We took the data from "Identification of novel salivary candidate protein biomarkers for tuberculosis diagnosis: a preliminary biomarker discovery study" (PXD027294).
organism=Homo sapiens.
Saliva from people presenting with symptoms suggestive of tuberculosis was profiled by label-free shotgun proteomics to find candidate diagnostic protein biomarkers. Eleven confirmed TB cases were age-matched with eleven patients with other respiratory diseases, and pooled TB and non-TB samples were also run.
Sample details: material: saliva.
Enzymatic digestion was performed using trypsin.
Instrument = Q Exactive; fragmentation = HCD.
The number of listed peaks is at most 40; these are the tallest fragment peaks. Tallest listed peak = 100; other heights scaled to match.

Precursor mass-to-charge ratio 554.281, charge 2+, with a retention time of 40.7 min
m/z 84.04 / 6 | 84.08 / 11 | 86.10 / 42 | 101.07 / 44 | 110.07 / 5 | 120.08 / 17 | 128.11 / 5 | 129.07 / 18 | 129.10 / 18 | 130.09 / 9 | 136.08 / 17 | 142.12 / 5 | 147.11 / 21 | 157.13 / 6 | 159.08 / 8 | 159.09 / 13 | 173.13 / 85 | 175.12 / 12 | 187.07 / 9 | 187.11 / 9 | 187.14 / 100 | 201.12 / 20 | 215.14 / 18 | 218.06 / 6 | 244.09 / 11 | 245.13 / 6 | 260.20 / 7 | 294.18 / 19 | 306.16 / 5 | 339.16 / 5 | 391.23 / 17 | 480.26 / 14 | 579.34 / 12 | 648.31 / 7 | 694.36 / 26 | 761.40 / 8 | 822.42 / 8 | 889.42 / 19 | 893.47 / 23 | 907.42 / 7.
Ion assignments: 147.11 -> y1 +K, 294.18 -> y2 +F, 391.23 -> y3 +P, 907.42 -> y7, 201.12 -> b2 +TV, 129.10 -> y1-H2O, 130.09 -> y1-NH3, 889.42 -> y7-H2O, 173.13 -> a2, 84.08 -> immonium K-NH3, 86.10 -> immonium L/I, 120.08 -> immonium F
Assignment: TVT[+27.9949]INC[+57.0215]PFK
Assignment confidence: good, 85%
Modifications: formylation on T3 and carbamidomethylation on C6 | Monoisotopic mass: 1106.5430 Da | Explained intensity: 41% | Source protein: Polymeric immunoglobulin receptor (PIGR, P01833) | Location: 147-155